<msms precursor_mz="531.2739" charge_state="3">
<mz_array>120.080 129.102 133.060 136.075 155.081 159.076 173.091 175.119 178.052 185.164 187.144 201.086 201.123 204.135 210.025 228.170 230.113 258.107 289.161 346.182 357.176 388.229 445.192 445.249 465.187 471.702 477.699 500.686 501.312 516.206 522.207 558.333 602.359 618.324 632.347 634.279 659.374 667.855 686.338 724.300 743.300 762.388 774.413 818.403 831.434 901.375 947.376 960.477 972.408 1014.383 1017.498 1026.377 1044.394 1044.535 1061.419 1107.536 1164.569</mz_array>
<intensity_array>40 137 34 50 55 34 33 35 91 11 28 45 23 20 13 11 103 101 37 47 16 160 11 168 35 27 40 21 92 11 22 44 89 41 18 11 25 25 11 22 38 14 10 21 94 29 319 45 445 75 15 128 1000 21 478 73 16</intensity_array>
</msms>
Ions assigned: y7 774.413, y11^2 618.324, y12^2 +V 667.855, b2 +[Carbamidomethyl]-EA 258.107, b3 +V 357.176, b5 +NY 634.279, b7 +AL 818.403, y1-H2O 129.102, y2-NH3 201.123, a1 159.076, a2 230.113, Imm-Y 136.075
ID: [Carbamidomethyl]-EAVNYALQNKADAK
Estimated confidence: 30%
Other candidates: E[Carbamidomethyl]AVNYALQNKADAK 10%
The peaks do not settle the modification site.
Neutral mass: 1590.800 Da

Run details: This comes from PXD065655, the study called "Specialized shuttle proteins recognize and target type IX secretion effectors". This sample is of Flavobacterium johnsoniae origin. The sample: strain: CJ1827 (streptomycin-resistant derivative of ATCC 17061); material: cell lysate; medium: Casitone Yeast Extract (CYE); extract: anti-GFP co-immunoprecipitation after DSSO cross-linking. Proteolytic enzyme: trypsin. Measurements were performed with Q Exactive Plus as the instrument. Multiply charged fragments may be listed at their singly charged m/z, since the data were charge-deconvoluted.